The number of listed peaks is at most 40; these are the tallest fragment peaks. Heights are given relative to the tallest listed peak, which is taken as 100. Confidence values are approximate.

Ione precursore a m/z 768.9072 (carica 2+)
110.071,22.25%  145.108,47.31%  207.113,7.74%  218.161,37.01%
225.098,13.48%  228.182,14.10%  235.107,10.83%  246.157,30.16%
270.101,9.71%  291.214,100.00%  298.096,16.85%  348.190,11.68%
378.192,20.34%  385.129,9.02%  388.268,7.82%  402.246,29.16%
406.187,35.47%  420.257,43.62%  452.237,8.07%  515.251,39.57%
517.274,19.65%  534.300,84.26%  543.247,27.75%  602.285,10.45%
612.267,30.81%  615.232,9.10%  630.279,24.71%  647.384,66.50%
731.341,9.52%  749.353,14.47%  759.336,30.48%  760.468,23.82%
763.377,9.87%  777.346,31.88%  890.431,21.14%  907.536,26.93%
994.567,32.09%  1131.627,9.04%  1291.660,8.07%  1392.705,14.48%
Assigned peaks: {"291.214": "y1 +K[iTRAQ4plex]", "420.257": "y2 +E", "534.300": "y3 +N", "647.384": "y4 +I", "760.468": "y5 +I", "907.536": "y6 +F", "994.567": "y7 +S", "1131.627": "y8 +H", "1291.660": "y9 +C[Carbamidomethyl]", "246.157": "b1 +[iTRAQ4plex]-T", "406.187": "b2 +C[Carbamidomethyl]", "543.247": "b3 +H", "630.279": "b4 +S", "777.346": "b5 +F", "890.431": "b6 +I", "402.246": "y2-H2O", "517.274": "y3-NH3", "612.267": "b4-H2O", "759.336": "b5-H2O", "218.161": "a1", "378.192": "a2", "515.251": "a3", "602.285": "a4", "749.353": "a5", "207.113": "SF-CO internal", "225.098": "HS internal", "235.107": "SF internal", "270.101": "C[Carbamidomethyl]H-CO internal", "298.096": "C[Carbamidomethyl]H internal", "348.190": "SFI internal", "385.129": "C[Carbamidomethyl]HS internal", "110.071": "H immonium", "145.108": "tag ion"}
Best candidate: [iTRAQ4plex]-TC[Carbamidomethyl]HSFIINEK[iTRAQ4plex]
Certainty: 0.99
Next best: none found
Mods: an iTRAQ 4-plex tag on the N-terminus, carbamidomethylation on C2 and an iTRAQ 4-plex tag on K10
Precursor error: -0.7 ppm
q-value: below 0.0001
From protein: Eukaryotic translation initiation factor 3 subunit C (Eif3c, Q8R1B4)
Residues the ladder does not order: none

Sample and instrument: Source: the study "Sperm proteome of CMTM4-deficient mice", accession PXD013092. Sample origin: Mus musculus. Experimental condition: material: sperm; itraq mix: Cmtm4 knockout and wild type. The protein sample was treated with trypsin for digestion. Data acquired on Q Exactive.